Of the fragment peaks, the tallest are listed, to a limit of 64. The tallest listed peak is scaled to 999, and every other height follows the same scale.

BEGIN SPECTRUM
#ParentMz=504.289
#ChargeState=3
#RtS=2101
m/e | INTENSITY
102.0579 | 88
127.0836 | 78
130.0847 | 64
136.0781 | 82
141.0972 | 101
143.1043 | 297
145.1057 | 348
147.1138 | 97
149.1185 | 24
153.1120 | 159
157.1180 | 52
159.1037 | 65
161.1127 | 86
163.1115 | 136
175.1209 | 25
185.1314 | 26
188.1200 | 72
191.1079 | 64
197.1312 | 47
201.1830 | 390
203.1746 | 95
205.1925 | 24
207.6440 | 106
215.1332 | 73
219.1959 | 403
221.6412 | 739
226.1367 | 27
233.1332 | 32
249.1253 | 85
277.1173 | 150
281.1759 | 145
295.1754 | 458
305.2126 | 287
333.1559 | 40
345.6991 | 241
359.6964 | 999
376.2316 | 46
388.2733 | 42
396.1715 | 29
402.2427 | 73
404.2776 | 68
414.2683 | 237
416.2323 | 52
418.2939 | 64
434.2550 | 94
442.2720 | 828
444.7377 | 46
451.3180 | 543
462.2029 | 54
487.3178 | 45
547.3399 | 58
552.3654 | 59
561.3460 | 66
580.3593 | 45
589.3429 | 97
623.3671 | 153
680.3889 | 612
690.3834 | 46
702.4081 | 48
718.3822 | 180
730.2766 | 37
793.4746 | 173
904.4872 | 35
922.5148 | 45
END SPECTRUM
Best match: (itraq8)-HFEIGGDK(itraq8)
Confidence: almost certain
Modifications: an iTRAQ 8-plex tag on the N-terminus and an iTRAQ 8-plex tag on K8
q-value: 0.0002
Precursor neutral mass: 1509.845 Da
Order taken from the database: G6-D7
Peak identities: b1++ = 221.6412, int FE-CO = 249.1253, int FE = 277.1173, b2++ = 295.1754, cleaved tag = 305.2126, b3++ = 359.6964, b4++ = 416.2323, b1 = 442.2720, y1 = 451.3180, a2 = 561.3460, b2 = 589.3429, y3 = 623.3671, y4 = 680.3889, a3 = 690.3834, b3 = 718.3822, y5 = 793.4746, y6 = 922.5148

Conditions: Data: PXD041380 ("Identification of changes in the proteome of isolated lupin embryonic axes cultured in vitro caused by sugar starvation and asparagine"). The study covers Lupinus albus and Lupinus mutabilis. Sample details: material: embryonic axes; time: 96 h in vitro culture; medium: Heller medium. The protein sample was treated with trypsin for digestion. The data come from Q Exactive.